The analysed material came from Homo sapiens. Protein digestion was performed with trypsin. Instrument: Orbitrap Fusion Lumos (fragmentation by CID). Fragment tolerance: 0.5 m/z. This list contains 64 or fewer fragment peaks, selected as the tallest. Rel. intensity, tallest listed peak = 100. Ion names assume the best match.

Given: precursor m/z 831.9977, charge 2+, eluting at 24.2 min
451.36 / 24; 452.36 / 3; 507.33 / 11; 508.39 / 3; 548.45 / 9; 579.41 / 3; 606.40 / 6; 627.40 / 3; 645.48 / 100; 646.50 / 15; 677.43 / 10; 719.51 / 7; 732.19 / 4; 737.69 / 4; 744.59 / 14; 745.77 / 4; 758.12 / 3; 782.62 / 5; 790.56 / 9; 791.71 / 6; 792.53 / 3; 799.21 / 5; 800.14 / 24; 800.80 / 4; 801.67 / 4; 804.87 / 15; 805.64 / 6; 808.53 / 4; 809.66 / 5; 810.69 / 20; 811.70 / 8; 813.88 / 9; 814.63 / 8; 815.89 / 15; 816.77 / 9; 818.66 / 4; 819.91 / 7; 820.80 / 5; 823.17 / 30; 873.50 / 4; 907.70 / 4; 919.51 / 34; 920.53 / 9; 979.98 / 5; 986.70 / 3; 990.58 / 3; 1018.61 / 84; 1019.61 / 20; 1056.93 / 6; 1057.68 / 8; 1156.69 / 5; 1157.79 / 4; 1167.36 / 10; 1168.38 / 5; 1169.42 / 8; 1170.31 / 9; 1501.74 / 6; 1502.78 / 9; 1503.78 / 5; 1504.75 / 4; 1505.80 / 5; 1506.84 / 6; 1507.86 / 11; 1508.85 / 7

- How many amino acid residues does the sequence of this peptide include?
  10 residues in total.

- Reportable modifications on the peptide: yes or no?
  Yes. Reportable: a TMTpro tag on the N-terminus and a TMTpro tag on K10.

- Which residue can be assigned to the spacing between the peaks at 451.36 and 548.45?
  Difference 97.09, in line with proline (P) (residue mass 97.05).

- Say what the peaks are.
  451.36,y1 +K[TMTpro]
548.45,y2 +P
645.48,y3 +P
744.59,y4 +V
873.50,y5 +E
986.70,y6 +L
1057.68,y7 +A
1156.69,y8 +V
507.33,b2 +[TMTpro]-SD
606.40,b3 +V
677.43,b4 +A
790.56,b5 +L
919.51,b6 +E
1018.61,b7 +V
823.17,p-H2O 2+
452.36,y1 13C
508.39,b2 13C
646.50,y3 13C
745.77,y4 13C
791.71,b5 13C
920.53,b6 13C
1019.61,b7 13C
1157.79,y8 13C

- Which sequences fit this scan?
  [TMTpro]-SDVALEVPPK[TMTpro] (confidence 0.99)

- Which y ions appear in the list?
  y1, y2, y3, y4, y5, y6, y7 and y8.

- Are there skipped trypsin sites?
  None were missed.

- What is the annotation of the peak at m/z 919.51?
  Peak m/z 919.51 -> b6: the first 6 residues (SDVALE), charge 1+.